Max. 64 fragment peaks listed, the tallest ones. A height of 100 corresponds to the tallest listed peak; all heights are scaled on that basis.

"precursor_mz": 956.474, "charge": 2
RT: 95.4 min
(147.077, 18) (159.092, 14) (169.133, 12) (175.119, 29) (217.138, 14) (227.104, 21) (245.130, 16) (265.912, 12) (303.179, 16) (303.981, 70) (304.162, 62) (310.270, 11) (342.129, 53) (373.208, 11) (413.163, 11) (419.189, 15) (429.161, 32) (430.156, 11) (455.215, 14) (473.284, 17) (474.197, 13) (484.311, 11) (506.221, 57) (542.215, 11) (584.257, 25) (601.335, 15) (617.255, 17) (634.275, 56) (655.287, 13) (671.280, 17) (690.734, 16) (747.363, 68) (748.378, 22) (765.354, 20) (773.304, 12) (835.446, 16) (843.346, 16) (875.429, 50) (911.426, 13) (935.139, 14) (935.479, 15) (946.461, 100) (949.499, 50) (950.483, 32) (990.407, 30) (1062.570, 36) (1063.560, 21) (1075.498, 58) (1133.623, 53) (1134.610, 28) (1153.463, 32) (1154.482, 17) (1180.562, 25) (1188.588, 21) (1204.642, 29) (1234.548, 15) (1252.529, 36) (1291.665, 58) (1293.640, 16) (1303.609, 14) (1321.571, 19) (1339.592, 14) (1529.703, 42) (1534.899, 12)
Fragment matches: 175.119 = y1+ +R, 303.179 = y2+ +Q, 473.284 = y4+ +AV, 601.335 = y5+ +Q, 835.446 = y7+ +SF, 949.499 = y8+ +N, 1062.570 = y9+ +L, 1133.623 = y10+ +A, 1204.642 = y11+ +A, 1291.665 = y12+ +S, 245.130 = b2+ +LM, 474.197 = b4+ +ND, 217.138 = a2+
Shortlist: {"LMNDFSAALNSFQAVQR": "very strong, 99%"}
Explained intensity: 21% | Bonds covered: 12 of 16 | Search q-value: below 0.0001 | Protein's organism: Bos taurus | Precursor neutral mass: 1910.933 Da

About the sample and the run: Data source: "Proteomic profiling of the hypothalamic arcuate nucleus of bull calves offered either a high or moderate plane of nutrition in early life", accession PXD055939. Organism: Bos taurus. The proteins underwent trypsin digestion. These are HCD spectra acquired on Q Exactive HF.